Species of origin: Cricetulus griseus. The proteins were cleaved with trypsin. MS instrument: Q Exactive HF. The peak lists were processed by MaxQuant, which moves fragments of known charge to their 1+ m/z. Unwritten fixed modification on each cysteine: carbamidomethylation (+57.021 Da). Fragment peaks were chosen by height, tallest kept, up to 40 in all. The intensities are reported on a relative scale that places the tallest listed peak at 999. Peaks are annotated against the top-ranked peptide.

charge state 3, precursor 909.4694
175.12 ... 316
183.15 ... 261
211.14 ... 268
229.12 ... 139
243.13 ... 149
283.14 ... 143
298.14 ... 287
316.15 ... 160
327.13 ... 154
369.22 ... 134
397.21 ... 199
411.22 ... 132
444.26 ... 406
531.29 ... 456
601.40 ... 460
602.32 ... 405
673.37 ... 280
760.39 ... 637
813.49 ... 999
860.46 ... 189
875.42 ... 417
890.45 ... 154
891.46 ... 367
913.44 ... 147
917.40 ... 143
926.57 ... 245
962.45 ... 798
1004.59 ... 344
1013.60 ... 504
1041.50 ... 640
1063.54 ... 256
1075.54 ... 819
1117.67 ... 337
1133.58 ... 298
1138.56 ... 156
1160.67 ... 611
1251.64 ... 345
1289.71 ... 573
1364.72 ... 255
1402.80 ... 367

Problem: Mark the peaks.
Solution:
mz,ion
175.12,y1
444.26,y4
531.29,y5
602.32,y6
673.37,y7
760.39,y8
875.42,y9
962.45,y10
1075.54,y11
913.44,b8
1041.50,b9
1138.56,b10
1251.64,b11
1364.72,b12
183.15,internal PL-CO
211.14,internal PL
243.13,internal EL
298.14,internal LSD-H2O
316.15,internal LSD

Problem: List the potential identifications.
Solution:
1. GEELFHSLQPLLTSVLSDSAASPTAR: very high